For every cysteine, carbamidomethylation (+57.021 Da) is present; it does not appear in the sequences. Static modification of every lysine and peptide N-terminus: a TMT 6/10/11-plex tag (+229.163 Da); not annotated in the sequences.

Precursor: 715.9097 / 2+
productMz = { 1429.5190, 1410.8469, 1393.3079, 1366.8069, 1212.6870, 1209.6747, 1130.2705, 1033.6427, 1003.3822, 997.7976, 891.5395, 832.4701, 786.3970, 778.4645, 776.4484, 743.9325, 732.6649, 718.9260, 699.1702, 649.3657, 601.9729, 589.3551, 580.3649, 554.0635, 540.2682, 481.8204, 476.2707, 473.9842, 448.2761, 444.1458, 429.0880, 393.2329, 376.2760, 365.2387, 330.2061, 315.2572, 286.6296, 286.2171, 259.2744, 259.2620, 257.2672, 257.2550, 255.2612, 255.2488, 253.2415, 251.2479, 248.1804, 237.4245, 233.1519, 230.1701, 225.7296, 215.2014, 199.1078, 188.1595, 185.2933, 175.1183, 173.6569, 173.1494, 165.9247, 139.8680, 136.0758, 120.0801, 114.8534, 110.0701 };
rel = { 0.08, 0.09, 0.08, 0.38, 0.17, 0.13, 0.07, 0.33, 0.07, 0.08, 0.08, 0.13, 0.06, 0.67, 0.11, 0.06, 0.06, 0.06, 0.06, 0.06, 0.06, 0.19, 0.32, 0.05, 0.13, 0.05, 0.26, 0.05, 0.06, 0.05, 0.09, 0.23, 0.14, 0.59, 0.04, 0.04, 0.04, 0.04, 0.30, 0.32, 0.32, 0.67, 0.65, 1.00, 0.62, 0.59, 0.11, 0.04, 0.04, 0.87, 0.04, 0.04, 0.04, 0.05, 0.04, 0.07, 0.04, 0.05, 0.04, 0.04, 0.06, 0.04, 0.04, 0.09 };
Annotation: 376.2760 -> y1 +K, 580.3649 -> y3 +GF, 778.4645 -> y5 +PT, 393.2329 -> b1 +Y, 540.2682 -> b2 +M[Oxidation], 476.2707 -> b2-CH4SO, 589.3551 -> b3-CH4SO, 365.2387 -> a1, 120.0801 -> F immonium, 136.0758 -> Y immonium, 230.1701 -> tag ion
Sequences that fit:
1. YM[Oxidation]LPTGFK: 98%
PTMs: oxidation on M2
Chemical formula: C62[13C]8H109N11[15N]2O16S
Theoretical neutral mass: 1429.8045 Da
Precursor error: +0.2 ppm
Share of listed intensity explained: 31%
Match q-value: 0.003
Protein's organism: Cyprinodon variegatus

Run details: The sample under study is from Cyprinodon variegatus. Proteolysis: trypsin. Recorded on LTQ Orbitrap Elite.